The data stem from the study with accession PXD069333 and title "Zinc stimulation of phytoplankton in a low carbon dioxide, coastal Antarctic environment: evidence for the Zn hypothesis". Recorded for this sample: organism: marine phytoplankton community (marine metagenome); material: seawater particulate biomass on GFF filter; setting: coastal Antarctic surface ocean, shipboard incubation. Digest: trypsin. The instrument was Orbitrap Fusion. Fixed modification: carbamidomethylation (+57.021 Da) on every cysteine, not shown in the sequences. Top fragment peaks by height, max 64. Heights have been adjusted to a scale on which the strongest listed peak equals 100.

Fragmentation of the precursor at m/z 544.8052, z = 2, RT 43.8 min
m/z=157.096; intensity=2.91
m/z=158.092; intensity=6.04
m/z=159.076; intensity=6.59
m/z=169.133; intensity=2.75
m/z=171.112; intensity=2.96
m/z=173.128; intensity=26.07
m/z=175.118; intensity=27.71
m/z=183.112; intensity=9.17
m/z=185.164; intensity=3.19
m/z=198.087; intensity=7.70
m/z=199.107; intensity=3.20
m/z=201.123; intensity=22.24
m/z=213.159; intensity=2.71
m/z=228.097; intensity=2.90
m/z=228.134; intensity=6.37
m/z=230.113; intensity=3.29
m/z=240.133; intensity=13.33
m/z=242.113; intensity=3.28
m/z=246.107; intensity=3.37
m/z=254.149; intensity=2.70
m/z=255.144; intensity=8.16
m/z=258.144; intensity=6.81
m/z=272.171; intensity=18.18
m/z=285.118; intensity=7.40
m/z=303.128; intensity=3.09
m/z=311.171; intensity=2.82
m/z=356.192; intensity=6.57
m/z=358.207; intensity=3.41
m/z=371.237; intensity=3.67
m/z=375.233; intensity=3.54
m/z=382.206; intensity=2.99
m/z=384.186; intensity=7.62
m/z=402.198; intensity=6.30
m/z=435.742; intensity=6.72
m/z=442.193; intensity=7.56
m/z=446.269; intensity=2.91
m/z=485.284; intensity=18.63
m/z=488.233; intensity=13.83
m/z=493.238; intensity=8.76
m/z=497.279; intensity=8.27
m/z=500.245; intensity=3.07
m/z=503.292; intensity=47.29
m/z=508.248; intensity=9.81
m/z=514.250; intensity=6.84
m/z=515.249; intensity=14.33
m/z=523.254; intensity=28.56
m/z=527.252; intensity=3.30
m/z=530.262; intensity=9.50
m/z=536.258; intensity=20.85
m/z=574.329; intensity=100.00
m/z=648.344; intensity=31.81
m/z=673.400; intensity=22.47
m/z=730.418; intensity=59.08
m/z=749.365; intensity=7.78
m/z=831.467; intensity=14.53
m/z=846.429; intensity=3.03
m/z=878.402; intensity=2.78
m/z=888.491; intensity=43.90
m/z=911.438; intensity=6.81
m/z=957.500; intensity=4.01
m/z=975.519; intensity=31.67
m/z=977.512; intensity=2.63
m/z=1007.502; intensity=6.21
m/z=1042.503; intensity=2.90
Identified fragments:
int(GV)	157.096
y1-NH3	158.092
int(GT)	159.076
int(VA)	171.112
a2	173.128
y1	175.118
b2-H2O	183.112
b2	201.123
int(SGT-H2O)	228.097
int(GVA)	228.134
int(GAT)	230.113
b3-H2O	240.133
int(SGT)	246.107
b3	258.144
int(SGTG)	303.128
y3-NH3	358.207
y3	375.233
y10-H2O++	435.742
y4	446.269
y5-H2O	485.284
y5	503.292
y6	574.329
y7	673.400
y8	730.418
y9	831.467
y10	888.491
y11-H2O	957.500
y11	975.519
Suggested sequence: LSGTGVAGATVR (confidence 99%)
PTMs: none
Elemental formula: C45H81N15O16
Precursor mass error: -2.5 ppm
Bond coverage: 10 of 11
Residues whose order the peaks leave open: T10-V11